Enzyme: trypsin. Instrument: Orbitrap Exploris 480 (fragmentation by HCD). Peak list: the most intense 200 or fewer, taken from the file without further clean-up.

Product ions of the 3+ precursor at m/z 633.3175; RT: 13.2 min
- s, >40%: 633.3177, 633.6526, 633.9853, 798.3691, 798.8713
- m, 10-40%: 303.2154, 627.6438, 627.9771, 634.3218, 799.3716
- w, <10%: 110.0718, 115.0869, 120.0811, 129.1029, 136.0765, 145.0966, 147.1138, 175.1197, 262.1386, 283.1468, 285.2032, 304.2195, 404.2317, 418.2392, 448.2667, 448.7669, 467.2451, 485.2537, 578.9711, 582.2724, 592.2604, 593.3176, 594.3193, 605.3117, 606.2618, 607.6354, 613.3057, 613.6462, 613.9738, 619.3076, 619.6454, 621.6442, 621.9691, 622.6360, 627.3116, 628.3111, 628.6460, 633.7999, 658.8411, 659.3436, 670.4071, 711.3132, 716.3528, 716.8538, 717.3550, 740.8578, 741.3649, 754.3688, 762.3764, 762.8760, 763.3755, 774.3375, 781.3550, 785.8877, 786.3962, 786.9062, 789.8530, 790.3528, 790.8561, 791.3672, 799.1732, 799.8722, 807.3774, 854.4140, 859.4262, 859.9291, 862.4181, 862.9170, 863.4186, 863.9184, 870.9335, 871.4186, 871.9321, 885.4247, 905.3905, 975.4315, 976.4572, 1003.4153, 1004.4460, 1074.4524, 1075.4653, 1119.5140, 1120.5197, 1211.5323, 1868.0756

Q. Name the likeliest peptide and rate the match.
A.
* YFRDEYEAHIRDKR (prob. 0.99)

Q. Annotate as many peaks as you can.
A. imm(H) = 110.0718, imm(F) = 120.0811, imm(Y) = 136.0765, y1+ = 175.1197, a2+ = 283.1468, y2-H2O+ = 285.2032, y2+ = 303.2154, y2+ M+1 = 304.2195, y6-NH3++ = 404.2317, y3+ = 418.2392, y7++ = 448.2667, y7++ M+1 = 448.7669, b3+ = 467.2451, b4+ = 582.2724, y9++ = 594.3193, b9++ = 606.2618, p-H2O+++ = 627.3116, p-NH3+++ = 627.6438, p-NH3+++ M+1 = 627.9771, p-NH3+++ M+2 = 628.3111, p-NH3+++ M+3 = 628.6460, p+++ = 633.3177, p+++ M+1 = 633.6526, p+++ M+2 = 633.9853, p+++ M+3 = 634.3218, y10++ = 658.8411, y10++ M+1 = 659.3436, y5-NH3+ = 670.4071, b5+ = 711.3132, y11++ = 716.3528, y11++ M+1 = 716.8538, y11++ M+2 = 717.3550, b11++ = 740.8578, b11++ M+1 = 741.3649, y12-NH3++ = 785.8877, y12-NH3++ M+1 = 786.3962, b12-NH3++ = 789.8530, b12-NH3++ M+1 = 790.3528, b12-NH3++ M+2 = 790.8561, b12++ = 798.3691, b12++ M+1 = 798.8713, b12++ M+2 = 799.3716, b12++ M+3 = 799.8722, y13-NH3++ = 859.4262, y13-NH3++ M+1 = 859.9291, b13++ = 862.4181, b13++ M+1 = 862.9170, b13++ M+2 = 863.4186, b13++ M+3 = 863.9184, a7+ = 975.4315, b7+ = 1003.4153, b8+ = 1074.4524, b8+ M+1 = 1075.4653

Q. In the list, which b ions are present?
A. b3, b4, b5, b7, b8, b9, b11, b12 and b13.

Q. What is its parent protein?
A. NADH-quinone oxidoreductase subunit F (SAMN02745219_03254, A0A1M6LVU7, Desulfofundulus thermosubterraneus), residues 570 to 583; it is shared, with other genes numbering 1.

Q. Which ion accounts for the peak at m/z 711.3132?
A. Peak m/z 711.3132 -> b5+: the first 5 residues (YFRDE), charge 1+.